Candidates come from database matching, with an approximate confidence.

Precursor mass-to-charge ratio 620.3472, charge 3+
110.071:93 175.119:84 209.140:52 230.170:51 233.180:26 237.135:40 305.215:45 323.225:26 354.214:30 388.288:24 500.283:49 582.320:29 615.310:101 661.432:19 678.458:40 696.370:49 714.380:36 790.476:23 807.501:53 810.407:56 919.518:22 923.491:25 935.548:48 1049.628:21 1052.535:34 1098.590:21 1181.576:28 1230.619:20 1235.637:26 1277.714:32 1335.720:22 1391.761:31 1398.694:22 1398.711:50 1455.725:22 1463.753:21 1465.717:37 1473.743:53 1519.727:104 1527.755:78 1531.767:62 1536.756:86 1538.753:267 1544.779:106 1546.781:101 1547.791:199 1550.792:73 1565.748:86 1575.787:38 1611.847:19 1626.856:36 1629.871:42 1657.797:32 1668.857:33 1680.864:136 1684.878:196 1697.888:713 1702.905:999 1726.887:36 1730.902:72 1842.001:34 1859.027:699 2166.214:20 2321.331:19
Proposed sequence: (+304.21)-YNNNLEEAK(+304.21)R, probability 90%
Modified residues: a TMTpro tag on the N-terminus and a TMTpro tag on K9; Formula: C68[13C]14H133N19[15N]4O25; Mass error: +0.2 ppm; Matched intensity: 22%; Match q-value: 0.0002; Observed mass: 1858.020 Da; Stretches of unproven order: A8-K9
Ions assigned:
- 1859.03: p
- 175.12: y1
- 810.41: b4
- 807.50: y4
- 696.37: b3
- 305.22: intact tag
- 678.46: y3
- 1052.54: b6
- 1277.71: y8
- 1391.76: y9
- 582.32: b2
- 1181.58: b7
- 923.49: b5
- 790.48: y4-NH3
- 919.52: y5-NH3
- 1049.63: y6
- 661.43: y3-NH3

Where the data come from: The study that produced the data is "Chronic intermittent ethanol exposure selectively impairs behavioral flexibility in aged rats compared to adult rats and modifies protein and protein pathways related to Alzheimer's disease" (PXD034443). Sample organism: Rattus norvegicus. The sample: material: hippocampus; time: young adult (8 weeks old at start); tmt mix: ethanol gavage and water gavage rats; fraction: 1. The proteins underwent trypsin digestion. Recorded on Q Exactive HF.